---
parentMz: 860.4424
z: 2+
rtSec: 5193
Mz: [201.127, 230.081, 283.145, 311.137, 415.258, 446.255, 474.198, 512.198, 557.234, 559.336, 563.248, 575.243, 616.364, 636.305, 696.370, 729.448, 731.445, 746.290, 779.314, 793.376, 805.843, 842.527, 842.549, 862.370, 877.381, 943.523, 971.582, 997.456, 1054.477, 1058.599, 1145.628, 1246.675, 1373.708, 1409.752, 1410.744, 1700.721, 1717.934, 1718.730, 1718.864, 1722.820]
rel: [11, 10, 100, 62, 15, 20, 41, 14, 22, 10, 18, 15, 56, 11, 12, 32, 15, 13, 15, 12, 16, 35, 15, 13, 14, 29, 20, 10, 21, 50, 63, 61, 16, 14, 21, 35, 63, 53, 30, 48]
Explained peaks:
| m/z | ion |
|---|---|
| 446.255 | y4 |
| 559.336 | y5 |
| 616.364 | y6 |
| 729.448 | y7 |
| 842.527 | y8 |
| 971.582 | y9 |
| 1058.599 | y10 |
| 1145.628 | y11 |
| 1246.675 | y12 |
| 1409.752 | y13 |
| 311.137 | b2 |
| 474.198 | b3 |
| 575.243 | b4 |
| 696.370 | y13-H2O++ |
| 557.234 | b4-H2O |
| 283.145 | a2 |
| 1410.744 | y13 M+1 |
Rank 1: YFYTSSEILGLIGEK
Chance of being right: 99%
Molecular formula: C81H122N16O25
Precursor error: -3.8 ppm
Explained intensity: 56%
Bond coverage: 10 of 14
Protein match: Spectrin beta chain (SPTB, F1MKE9)
Position in protein: 1802-1816
Species: Bos taurus
Neutral mass: 1718.870 Da

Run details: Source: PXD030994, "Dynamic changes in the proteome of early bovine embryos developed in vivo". Sample source (organism): Bos taurus. The sample: strain: Holstein (donor dams); material: pooled embryos; setting: developed in vivo; time: 8-12 cell stage. Proteolytic enzyme: trypsin. Instrument for these spectra: timsTOF Pro.